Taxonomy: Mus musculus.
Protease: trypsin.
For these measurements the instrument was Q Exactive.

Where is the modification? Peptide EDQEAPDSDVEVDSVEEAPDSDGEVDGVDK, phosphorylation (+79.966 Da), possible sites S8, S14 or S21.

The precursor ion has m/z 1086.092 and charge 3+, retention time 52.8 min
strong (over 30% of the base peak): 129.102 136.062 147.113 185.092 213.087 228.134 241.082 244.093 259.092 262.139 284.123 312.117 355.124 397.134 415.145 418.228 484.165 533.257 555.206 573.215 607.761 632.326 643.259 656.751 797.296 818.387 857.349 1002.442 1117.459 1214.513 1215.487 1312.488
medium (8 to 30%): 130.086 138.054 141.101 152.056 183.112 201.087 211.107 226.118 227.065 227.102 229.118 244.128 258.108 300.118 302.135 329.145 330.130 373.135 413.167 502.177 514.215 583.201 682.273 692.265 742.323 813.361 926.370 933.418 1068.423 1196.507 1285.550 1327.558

Result: site S21, EDQEAPDSDVEVDSVEEAPDS[Phospho]DGEVDGVDK. There is a fit between y12 2+ at 656.751, y13 2+ at 692.265 and y12 at 1312.488 and S21, and none between y12 2+ at 656.751, y13 2+ at 692.265 and y12 at 1312.488 and S14. S21 accounts for y12 2+ at 656.751, y13 2+ at 692.265 and y12 at 1312.488, which S8 cannot do.

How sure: high
Fragment matches: 129.102 = y1-H2O, 130.086 = y1-NH3, 147.113 = y1, 185.092 = internal-PD-CO, 201.087 = internal-EA, 211.107 = internal-VE-H2O, 213.087 = internal-PD, 227.065 = b2-H2O, 229.118 = internal-VE, 241.082 = internal-EE-H2O, 244.093 = internal-DQ, 244.128 = y2-H2O, 258.108 = internal-QE, 259.092 = internal-EE, 262.139 = y2, 284.123 = internal-APD, 300.118 = internal-PDS, 302.135 = internal-SDV, 312.117 = internal-EEA-H2O, 329.145 = internal-QEA, 330.130 = internal-EEA, 355.124 = b3-H2O, 373.135 = b3, 413.167 = internal-EAPD, 415.145 = internal-PDSD, 418.228 = y4, 484.165 = b4-H2O, 502.177 = b4, 514.215 = internal-PDSDV, 533.257 = y5, 555.206 = b5-H2O, 573.215 = b5, 607.761 = y12-H3PO4 2+, 632.326 = y6, 643.259 = internal-PDSDVE, 656.751 = y12 2+, 692.265 = y13 2+, 818.387 = y8, 933.418 = y9, 1002.442 = y10-H3PO4, 1068.423 = b10-H2O, 1117.459 = y11-H3PO4, 1214.513 = y12-H3PO4, 1285.550 = y13-H3PO4, 1312.488 = y12